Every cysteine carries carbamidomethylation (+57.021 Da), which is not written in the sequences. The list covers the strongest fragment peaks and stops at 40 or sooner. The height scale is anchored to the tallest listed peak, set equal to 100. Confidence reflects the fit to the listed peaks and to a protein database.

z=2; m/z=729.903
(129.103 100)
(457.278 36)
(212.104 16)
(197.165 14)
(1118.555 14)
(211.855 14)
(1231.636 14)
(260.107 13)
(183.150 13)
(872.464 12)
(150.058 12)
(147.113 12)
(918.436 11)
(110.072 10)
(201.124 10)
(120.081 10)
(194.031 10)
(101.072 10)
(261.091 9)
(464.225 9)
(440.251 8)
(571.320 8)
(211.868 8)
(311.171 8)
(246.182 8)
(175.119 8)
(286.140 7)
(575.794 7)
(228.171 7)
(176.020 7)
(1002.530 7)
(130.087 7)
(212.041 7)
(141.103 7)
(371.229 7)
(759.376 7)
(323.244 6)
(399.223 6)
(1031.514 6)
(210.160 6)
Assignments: {"147.113": "y1 +K", "246.182": "y2 +V", "457.278": "y4 +PN", "571.320": "y5 +N", "918.436": "y8 +DTM", "1031.514": "y9 +L", "1118.555": "y10 +S", "1231.636": "y11 +L", "228.171": "b2 +KV", "1002.530": "b9", "129.103": "y1-H2O", "130.087": "y1-NH3", "440.251": "y4-NH3", "210.160": "b2-H2O", "323.244": "b3-H2O", "311.171": "internal PNV"}
Likeliest peptide: KVLSLDTMNPNVK (99%)
Monoisotopic mass: 1457.7912 Da; Backbone bonds with an ion: 8 of 12; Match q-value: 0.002; Observed mass: 1457.791 Da; Peptide ends: one end was not made by the enzyme

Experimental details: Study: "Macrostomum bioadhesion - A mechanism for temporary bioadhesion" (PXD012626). The sample derives from Macrostomum lignano. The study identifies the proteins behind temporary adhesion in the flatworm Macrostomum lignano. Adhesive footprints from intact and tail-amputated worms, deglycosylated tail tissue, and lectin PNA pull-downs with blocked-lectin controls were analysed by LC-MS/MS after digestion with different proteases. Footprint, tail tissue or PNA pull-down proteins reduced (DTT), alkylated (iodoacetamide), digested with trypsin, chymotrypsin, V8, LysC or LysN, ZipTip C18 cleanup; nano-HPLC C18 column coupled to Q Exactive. Peptides were generated by digestion with trypsin. The instrument was Q Exactive, and the fragmentation method was HCD.